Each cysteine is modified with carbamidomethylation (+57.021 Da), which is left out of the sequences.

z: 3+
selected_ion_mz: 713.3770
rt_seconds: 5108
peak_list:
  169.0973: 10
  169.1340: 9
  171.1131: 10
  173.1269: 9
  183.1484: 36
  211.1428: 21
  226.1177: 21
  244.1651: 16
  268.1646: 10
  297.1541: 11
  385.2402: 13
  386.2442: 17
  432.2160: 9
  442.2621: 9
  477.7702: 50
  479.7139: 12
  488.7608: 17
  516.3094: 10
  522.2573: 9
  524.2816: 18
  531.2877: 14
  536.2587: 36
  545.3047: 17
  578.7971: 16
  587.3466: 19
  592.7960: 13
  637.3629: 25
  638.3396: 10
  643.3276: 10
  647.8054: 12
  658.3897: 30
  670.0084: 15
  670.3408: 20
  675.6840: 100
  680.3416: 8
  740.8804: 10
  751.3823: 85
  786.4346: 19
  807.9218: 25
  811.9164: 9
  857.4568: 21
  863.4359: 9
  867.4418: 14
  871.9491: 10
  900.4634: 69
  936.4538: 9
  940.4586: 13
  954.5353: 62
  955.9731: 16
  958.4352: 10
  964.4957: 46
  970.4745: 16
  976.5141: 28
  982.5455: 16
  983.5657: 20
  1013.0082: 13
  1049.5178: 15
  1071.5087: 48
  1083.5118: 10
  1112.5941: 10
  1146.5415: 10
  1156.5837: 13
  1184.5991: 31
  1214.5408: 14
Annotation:
516.3094	y6
587.3466	y7
658.3897	y8
786.4346	y9
954.5353	y11
477.7702	y11++
638.3396	y14++
751.3823	y16++
807.9218	y17++
871.9491	y18++
900.4634	y19++
964.4957	y20++
643.3276	y20+++
1013.0082	y21++
675.6840	y21+++
211.1428	b2
524.2816	b5
637.3629	b6
1071.5087	b10
1184.5991	b11
863.4359	y18-NH3++
955.9731	y20-NH3++
183.1484	a2
169.0973	PA internal
171.1131	GI internal
226.1177	PQ internal
297.1541	PAQ internal
Likeliest peptide: LPQGQLPEGELPAQAAAGAGIK with a sodium ion in place of a proton (+21.982 Da) (unlocalised), 0.90
Protein match: Protein AHNAK2 isoform X2 (Ahnak2, A0A9J7FZR3)
Organism: Cricetulus griseus

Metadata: The material is from Cricetulus griseus. Experimental condition: strain: CHO-K1 (monoclonal antibody producing); material: cells; medium: SFM-II; treatment: 37 °C (no shift). Peptides were produced with trypsin as the protease. Data were collected with HCD fragmentation on Orbitrap Eclipse.